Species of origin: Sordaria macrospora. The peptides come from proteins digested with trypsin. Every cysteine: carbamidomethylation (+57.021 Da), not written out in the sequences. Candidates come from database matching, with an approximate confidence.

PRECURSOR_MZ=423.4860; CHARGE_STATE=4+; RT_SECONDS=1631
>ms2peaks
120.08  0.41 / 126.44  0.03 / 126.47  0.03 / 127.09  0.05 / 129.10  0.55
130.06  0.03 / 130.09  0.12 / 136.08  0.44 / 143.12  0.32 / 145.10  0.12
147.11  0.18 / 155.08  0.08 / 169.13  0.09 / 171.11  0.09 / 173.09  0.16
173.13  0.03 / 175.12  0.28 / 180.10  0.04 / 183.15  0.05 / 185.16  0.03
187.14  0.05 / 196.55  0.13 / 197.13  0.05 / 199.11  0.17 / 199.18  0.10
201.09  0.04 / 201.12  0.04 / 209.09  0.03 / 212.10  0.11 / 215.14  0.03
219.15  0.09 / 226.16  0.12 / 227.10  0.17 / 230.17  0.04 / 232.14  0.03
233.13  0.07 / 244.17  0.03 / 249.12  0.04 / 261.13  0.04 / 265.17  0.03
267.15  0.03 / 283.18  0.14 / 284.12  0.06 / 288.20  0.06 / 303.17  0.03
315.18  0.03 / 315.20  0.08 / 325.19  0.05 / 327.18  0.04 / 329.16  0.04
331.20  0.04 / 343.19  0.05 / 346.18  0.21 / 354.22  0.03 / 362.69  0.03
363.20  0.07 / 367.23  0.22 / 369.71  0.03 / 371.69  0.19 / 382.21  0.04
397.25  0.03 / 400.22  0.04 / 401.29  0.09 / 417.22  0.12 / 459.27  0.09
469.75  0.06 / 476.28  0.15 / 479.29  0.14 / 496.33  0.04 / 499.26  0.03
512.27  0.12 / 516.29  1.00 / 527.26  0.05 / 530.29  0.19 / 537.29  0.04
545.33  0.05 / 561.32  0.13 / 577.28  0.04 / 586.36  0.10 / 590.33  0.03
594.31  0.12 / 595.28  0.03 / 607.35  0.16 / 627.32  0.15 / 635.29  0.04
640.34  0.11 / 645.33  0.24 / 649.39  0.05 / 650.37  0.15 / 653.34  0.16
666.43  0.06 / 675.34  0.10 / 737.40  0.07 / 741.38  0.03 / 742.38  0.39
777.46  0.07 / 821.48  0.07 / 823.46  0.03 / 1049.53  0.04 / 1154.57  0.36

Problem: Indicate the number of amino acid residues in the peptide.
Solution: The peptide has 17 residues.

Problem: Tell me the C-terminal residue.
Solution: The residue is arginine (R).

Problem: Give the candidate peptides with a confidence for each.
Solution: ATGIGPKPVQPEGLNGR - 0.99

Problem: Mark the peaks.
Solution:
| m/z | ion |
|---|---|
| 145.10 | a2 |
| 155.08 | b2-H2O |
| 173.09 | b2 |
| 175.12 | y1 |
| 212.10 | b3-H2O |
| 232.14 | y2 |
| 283.18 | internal GPK |
| 284.12 | internal PEG |
| 315.20 | a4 |
| 325.19 | b4-H2O |
| 329.16 | y3-NH3 |
| 343.19 | b4 |
| 346.18 | y3 |
| 362.69 | y7-H2O 2+ |
| 371.69 | y7 2+ |
| 382.21 | b5-H2O |
| 400.22 | b5 |
| 459.27 | y4 |
| 499.26 | y5-NH3 |
| 516.29 | y5 |
| 607.35 | b7-H2O |
| 627.32 | y6-H2O |
| 645.33 | y6 |
| 742.38 | y7 |
| 821.48 | b9 |
| 1049.53 | y10-NH3 |